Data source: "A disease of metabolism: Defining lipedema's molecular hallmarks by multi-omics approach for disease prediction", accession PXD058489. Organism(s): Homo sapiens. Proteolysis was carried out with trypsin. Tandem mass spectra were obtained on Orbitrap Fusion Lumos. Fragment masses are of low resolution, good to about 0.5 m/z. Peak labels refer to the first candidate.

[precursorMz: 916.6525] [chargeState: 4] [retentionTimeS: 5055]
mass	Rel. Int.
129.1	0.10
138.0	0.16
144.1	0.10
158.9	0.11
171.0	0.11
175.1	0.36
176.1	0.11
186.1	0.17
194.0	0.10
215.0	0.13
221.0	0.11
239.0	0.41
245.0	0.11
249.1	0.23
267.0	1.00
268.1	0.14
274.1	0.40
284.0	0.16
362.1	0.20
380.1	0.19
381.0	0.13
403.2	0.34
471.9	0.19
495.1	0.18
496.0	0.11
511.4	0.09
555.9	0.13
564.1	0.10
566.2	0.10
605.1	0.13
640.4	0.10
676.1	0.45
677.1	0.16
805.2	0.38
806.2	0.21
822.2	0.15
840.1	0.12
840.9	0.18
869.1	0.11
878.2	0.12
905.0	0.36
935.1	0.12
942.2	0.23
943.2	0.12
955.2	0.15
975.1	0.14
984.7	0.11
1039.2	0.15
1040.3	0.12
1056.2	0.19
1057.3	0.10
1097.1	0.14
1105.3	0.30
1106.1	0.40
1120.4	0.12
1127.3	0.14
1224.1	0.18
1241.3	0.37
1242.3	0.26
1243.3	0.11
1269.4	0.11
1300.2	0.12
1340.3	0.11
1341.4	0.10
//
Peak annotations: 175.1 = y1; 239.0 = a2; 249.1 = b2-H2O; 267.0 = b2; 274.1 = y2; 362.1 = b3-H2O; 380.1 = b3; 403.2 = y3; 495.1 = b4; 564.1 = b5-H2O or y10^2; 566.2 = b9^2; 605.1 = y5; 676.1 = y6; 677.1 = y6 isotope; 805.2 = y7; 806.2 = y7 isotope; 905.0 = b15^2; 935.1 = y25^3; 942.2 = y8; 943.2 = y8 isotope; 955.2 = b16^2; 975.1 = b8 or b17-H2O^2; 1056.2 = y9; 1057.3 = y9 isotope; 1105.3 = b19^2; 1127.3 = y10; 1241.3 = y11; 1242.3 = y11 isotope; 1340.3 = y12; 1341.4 = y12 isotope
Proposed peptide: HEIDSYDDRFQSADETGQDLVNANHEASDEVR at M+1
Assignment confidence: 80%
Lower-ranked matches: none close
Observed mass: 3662.581 Da (M+1 peak)